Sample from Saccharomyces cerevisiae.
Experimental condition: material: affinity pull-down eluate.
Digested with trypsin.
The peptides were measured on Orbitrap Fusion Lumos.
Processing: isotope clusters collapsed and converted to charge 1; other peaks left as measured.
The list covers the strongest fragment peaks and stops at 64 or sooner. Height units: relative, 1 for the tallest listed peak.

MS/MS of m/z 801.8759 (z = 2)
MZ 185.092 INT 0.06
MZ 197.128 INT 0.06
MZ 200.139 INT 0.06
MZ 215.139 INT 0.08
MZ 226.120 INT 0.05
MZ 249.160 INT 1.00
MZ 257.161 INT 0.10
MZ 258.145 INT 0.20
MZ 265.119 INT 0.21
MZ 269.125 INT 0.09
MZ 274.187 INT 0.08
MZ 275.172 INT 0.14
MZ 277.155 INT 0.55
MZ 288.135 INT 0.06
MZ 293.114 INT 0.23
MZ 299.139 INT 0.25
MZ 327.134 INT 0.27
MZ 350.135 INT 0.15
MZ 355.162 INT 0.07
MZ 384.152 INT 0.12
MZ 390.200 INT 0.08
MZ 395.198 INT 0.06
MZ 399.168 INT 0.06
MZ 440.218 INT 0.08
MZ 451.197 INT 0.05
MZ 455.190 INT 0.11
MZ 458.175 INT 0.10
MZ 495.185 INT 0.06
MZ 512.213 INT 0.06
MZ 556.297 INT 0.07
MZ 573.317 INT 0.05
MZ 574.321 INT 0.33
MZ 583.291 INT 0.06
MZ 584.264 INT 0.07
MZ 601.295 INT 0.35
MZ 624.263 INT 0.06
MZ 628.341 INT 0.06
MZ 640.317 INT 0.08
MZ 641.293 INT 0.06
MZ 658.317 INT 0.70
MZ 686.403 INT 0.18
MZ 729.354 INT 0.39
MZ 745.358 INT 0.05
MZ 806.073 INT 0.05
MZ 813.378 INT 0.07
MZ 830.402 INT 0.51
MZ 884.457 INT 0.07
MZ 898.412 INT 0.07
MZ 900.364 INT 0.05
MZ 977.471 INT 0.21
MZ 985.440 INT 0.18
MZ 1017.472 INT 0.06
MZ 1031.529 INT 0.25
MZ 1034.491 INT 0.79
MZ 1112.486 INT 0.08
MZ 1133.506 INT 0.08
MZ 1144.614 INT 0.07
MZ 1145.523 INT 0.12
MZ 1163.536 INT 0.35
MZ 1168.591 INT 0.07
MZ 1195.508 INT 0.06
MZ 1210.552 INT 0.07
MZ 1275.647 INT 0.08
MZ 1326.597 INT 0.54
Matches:
1) YLYEGFTAGPNDQK - confident
PTMs: none
Formula: C73H103N17O24
Error: +0.7 ppm
Bond coverage: 10 of 13
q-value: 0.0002
From protein: COPII coat assembly protein SEC16 (SEC16, P48415)
Location: 1180-1193
Neutral mass: 1601.737 Da
Order not fixed by the main ion series: Y1-L2, P10-N11, Q13-K14
What each peak is: internal AGP 226.120; a2 249.160; y2-H2O 257.161; y2-NH3 258.145; internal YE-CO 265.119; internal GPN 269.125; y2 275.172; b2 277.155; internal YE 293.114; internal YEG 350.135; internal GPND 384.152; y3 390.200; b3 440.218; internal PNDQ 455.190; y5-H2O 583.291; y5-NH3 584.264; y5 601.295; y6-NH3 641.293; y6 658.317; y7 729.354; y8-NH3 813.378; y8 830.402; y9 977.471; y10-NH3 1017.472; y10 1034.491; y11-H2O 1145.523; y11 1163.536; y12 1326.597